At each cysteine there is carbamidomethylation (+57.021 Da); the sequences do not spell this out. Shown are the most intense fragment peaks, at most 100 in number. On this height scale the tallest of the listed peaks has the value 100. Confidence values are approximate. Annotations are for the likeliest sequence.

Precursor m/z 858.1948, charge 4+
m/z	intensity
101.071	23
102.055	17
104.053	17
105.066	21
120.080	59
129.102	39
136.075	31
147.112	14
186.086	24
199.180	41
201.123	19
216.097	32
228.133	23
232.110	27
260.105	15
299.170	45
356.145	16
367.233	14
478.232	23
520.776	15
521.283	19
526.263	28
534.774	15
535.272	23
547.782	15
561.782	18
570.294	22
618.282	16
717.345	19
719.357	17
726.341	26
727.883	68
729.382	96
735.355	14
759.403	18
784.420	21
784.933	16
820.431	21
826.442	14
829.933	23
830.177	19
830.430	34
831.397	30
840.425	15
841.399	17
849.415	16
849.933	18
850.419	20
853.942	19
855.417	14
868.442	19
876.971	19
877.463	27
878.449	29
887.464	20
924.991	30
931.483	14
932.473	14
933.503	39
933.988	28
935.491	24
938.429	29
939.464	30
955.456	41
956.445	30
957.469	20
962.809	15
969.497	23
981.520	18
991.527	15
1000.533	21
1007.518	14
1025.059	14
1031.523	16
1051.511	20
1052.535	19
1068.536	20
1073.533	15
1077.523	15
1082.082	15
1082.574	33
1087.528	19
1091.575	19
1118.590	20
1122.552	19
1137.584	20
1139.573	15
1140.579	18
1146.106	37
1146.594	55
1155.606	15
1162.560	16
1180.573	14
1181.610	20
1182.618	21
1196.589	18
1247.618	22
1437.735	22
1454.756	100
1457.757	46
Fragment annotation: 101.07 is immonium Q | 102.06 is immonium E | 120.08 is immonium F | 129.10 is y1-H2O | 147.11 is y1 | 216.10 is b2 | 299.17 is NLA internal | 356.15 is PEE internal | 478.23 is b9++ | 526.26 is b10-NH3++ | 534.77 is b10++ | 561.78 is b11-NH3++ | 570.29 is b11++ | 717.35 is b15-H2O++ | 726.34 is b15++ | 727.88 is y12++ | 759.40 is y6 | 784.42 is y13++ | 830.43 is b17-H2O++ | 853.94 is prec-NH3++++ | 868.44 is y15-NH3++ | 876.97 is y15++ | 887.46 is y7 | 924.99 is y16-NH3++ | 933.50 is y16++ | 938.43 is b9-NH3 | 955.46 is b9 | 981.52 is y17-NH3++ | 1025.06 is y18-NH3++ | 1051.51 is b10-NH3 | 1068.54 is b10 | 1082.08 is y19++ | 1122.55 is b11-NH3 | 1137.58 is y21-NH3++ | 1139.57 is b11 | 1140.58 is b11 M+1 | 1146.11 is y21++ | 1181.61 is y22++ | 1196.59 is b12 | 1437.74 is y12-NH3 | 1454.76 is y12
Candidate sequences:
* TNDRPSIGNLAGAN(-nh3)SLLNALPEEVIQHTFNLK 30%
* TNDRPSIGNLAGANSLLN(-nh3)ALPEEVIQHTFNLK 5%
Neutral mass: 3428.750 Da

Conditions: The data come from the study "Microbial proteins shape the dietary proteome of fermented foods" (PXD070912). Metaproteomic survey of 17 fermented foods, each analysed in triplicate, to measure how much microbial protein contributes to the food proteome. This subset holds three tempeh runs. Bead-beating lysis in 5% SDS, S-Trap digestion with trypsin, 1 µg peptides on 75 cm PepMap C18 nanoLC, 140 min gradient, Orbitrap Exploris 480 DDA top-15. Sample conditions: material: tempeh; extract: SDS lysate, S-Trap tryptic peptides. Digest: trypsin. Fragment spectra were generated by HCD and measured on Orbitrap Exploris 480.